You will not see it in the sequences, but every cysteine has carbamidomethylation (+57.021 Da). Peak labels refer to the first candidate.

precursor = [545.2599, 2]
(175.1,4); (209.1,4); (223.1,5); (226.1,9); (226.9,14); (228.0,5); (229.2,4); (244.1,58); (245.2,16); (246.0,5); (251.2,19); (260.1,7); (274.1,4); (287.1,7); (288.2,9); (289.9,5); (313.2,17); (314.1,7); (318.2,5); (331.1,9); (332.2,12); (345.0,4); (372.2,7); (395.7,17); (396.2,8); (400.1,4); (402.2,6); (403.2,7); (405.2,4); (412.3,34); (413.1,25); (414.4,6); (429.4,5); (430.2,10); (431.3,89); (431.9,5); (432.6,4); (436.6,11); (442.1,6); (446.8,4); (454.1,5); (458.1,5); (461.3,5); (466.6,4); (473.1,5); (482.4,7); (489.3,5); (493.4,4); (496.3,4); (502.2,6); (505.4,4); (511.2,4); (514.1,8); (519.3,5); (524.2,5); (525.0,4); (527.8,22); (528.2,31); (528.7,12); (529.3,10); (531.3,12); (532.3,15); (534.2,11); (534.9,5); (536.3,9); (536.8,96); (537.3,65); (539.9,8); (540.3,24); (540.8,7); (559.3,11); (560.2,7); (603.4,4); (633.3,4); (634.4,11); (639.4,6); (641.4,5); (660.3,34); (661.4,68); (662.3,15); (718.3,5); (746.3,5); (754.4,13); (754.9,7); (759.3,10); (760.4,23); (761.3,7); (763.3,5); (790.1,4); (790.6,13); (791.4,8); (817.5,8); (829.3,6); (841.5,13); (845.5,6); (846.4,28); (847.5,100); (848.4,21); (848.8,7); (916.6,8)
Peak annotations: y1+ = 175.1, y2+ = 288.2, y4+ = 531.3, y5+ = 660.3, y6+ = 759.3, y7+ = 846.4, b2+ = 244.1, b3+ = 331.1, b4+ = 430.2, b5+ = 559.3, b2-H2O+ = 226.1, b2-NH3+ = 226.9, b3-H2O+ = 313.2, b4-H2O+ = 412.3, precursor-H2O++ = 536.3
Interpretation: DQSVEENLR (99%)
Theoretical neutral mass: 1088.5098 Da
Mass error: -4.2 ppm
Matched intensity: 20%
Bond coverage: 6 of 8
Species: Prymnesium parvum
Order not fixed by the main ion series: D1-Q2, E6-N7

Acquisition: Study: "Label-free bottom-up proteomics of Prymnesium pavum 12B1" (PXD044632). The sample originates from Prymnesium parvum. Conditions of this sample: strain: 12B1; material: lyophilized cell pellet; extract: tryptic peptides (urea/SDS lysate). The sample was digested using trypsin. Setup: Orbitrap Fusion, CID. MS2 resolution: low (0.5 m/z tolerance).